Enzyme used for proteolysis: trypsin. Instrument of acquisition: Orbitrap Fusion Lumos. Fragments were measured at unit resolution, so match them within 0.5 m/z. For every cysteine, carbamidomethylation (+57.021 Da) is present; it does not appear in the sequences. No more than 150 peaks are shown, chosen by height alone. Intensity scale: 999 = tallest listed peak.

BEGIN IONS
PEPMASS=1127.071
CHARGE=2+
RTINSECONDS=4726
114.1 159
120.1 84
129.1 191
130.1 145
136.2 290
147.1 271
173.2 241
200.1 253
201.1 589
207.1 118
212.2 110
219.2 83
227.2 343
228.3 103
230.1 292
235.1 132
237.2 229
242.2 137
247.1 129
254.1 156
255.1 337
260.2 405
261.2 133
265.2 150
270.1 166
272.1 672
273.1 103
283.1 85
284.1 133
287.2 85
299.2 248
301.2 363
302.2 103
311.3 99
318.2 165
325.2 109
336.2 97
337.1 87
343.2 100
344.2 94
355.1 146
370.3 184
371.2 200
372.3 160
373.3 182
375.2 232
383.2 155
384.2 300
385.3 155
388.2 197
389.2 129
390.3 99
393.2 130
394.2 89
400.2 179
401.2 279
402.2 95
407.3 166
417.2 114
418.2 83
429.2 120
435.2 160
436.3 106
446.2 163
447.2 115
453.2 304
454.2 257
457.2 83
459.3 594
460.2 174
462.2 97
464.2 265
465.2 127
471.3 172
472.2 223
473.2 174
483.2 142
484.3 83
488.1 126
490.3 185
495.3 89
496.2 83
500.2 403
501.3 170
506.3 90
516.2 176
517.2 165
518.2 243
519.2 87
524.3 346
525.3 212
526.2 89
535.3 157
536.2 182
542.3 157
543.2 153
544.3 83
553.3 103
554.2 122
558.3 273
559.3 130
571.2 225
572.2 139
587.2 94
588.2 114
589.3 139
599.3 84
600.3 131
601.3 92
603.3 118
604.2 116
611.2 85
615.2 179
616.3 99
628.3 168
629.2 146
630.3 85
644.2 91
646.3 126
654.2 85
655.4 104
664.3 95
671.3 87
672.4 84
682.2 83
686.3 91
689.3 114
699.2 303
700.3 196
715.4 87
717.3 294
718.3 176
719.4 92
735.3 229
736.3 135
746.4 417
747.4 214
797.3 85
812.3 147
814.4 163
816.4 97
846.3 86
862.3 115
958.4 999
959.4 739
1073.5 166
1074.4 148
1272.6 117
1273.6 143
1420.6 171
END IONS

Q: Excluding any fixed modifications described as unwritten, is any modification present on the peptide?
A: No reportable modification.

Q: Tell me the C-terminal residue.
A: Lysine (K).

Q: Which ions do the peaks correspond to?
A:
  120.1 immonium F
  129.1 y1-H2O
  136.2 immonium Y
  147.1 y1
  201.1 b2
  242.2 y2-H2O
  254.1 b3-H2O
  260.2 y2
  272.1 b3
  371.2 y3-NH3
  388.2 y3
  417.2 b4-H2O
  435.2 b4
  459.3 y4
  460.2 y4 isotope
  518.2 b5-H2O
  519.2 b5-H2O isotope
  536.2 b5
  558.3 y5
  559.3 y5 isotope
  646.3 b6-H2O
  664.3 b6
  671.3 y6-H2O
  689.3 y6
  717.3 b7-H2O
  735.3 b7
  736.3 b7 isotope
  746.4 y7
  747.4 y7 isotope
  816.4 b8-H2O
  958.4 y9
  959.4 y9 isotope
  1073.5 y10
  1272.6 y12

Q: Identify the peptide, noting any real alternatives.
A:
#1 SLAYTQAVFAQDPDGMVAQIK | 0.99